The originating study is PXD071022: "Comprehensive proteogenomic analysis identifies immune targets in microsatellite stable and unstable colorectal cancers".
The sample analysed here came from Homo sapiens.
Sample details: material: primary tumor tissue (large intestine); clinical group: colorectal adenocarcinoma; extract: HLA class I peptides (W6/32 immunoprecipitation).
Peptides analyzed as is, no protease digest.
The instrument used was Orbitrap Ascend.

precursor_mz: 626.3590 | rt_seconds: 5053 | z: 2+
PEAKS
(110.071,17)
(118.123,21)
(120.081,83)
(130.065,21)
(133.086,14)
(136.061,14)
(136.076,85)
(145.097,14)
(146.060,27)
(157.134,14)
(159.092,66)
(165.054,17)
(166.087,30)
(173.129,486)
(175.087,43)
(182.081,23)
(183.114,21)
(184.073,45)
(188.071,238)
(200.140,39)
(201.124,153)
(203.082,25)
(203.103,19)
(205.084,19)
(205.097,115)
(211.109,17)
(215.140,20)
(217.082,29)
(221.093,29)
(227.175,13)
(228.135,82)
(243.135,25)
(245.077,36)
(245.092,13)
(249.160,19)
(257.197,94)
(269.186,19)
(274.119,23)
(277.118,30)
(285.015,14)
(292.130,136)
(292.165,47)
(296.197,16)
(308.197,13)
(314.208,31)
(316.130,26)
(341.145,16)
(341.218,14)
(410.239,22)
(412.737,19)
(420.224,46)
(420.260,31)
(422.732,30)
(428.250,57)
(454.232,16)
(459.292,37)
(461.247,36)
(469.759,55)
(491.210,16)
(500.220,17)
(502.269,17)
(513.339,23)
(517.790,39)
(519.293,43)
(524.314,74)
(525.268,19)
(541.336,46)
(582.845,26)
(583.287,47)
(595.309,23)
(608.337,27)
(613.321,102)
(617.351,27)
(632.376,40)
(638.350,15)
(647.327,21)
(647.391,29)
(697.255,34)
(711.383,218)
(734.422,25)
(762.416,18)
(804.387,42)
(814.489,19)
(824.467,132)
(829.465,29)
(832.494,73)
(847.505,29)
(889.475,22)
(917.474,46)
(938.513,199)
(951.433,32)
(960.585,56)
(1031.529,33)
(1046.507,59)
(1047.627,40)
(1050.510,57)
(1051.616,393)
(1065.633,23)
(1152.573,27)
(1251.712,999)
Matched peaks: y1 205.10, y2 292.13, y3 420.22, y4 583.29, y5 711.38, y6 824.47, y6²⁺ 412.74, y7 938.51, y7²⁺ 469.76, y9²⁺ 582.85, b2 201.12, b3 314.21, b4 428.25, b5 541.34, b7 832.49, b8 960.59, b9 1047.63, b9²⁺ 524.31, y2-H2O 274.12, y7-NH3²⁺ 461.25, y8-NH3²⁺ 517.79, b2-H2O 183.11, b3-H2O 296.20, b4-H2O 410.24, b7-H2O 814.49, a2 173.13, a5 513.34, prec-H2O²⁺ 617.35, prec 1251.71, internal-LLN 341.22, internal-KYK 420.26, internal-NIKY 519.29, Y immonium 136.08, W immonium 159.09
Proposed sequence: SLLNIKYKSW
Probability: 99%
Modified residues: none
Bonds covered: 9 of 9
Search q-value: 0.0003
Source protein: Lipid scramblase CLPTM1L (CLPTM1L, Q96KA5)
Neutral mass: 1250.703 Da
Order not shown by the fragments: none